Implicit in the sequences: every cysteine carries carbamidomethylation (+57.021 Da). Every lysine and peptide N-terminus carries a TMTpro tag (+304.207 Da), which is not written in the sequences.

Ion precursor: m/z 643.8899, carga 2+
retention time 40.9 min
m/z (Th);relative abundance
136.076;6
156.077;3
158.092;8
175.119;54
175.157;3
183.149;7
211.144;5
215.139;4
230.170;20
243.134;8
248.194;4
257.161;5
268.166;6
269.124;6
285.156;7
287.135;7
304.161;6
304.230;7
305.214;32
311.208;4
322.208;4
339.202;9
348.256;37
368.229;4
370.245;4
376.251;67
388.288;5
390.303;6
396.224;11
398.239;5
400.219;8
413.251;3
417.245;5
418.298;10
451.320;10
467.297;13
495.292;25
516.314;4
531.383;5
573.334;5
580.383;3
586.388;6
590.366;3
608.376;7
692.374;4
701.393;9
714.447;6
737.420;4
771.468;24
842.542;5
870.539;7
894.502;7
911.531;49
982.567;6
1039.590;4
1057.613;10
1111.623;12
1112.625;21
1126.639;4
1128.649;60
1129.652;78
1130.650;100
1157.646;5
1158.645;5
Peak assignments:
  175.119 y1
  304.161 y2
  417.245 y3
  516.314 y4
  573.334 y5
  701.393 y7
  911.531 y9
  376.251 b1
  586.388 b3
  714.447 b5
  771.468 b6
  870.539 b7
  158.092 y1-NH3
  287.135 y2-NH3
  400.219 y3-NH3
  894.502 y9-NH3
  348.256 a1
  842.542 a7
  268.166 internal-PLG
  285.156 internal-GAGV
  339.202 internal-PLGA
  396.224 internal-PLGAG
  495.292 internal-PLGAGV
  305.214 cleaved tag
Suggested sequence: APLGAGVIER (very strong)
Elemental formula: C51[13C]7H100N14[15N]2O16 | Calculated mass: 1285.7679 Da | Mass error: -2.0 ppm | Matched intensity: 46% | Bond coverage: 7 of 9 | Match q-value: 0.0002 | Protein's organism: Rattus norvegicus | Residues whose order the peaks leave open: P2-L3, G4-A5

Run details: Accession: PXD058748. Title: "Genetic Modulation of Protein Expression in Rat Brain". The sample derives from Rattus norvegicus. The sample: material: whole brain. Protein digestion was performed with trypsin. Run on Orbitrap Fusion, fragmented with HCD.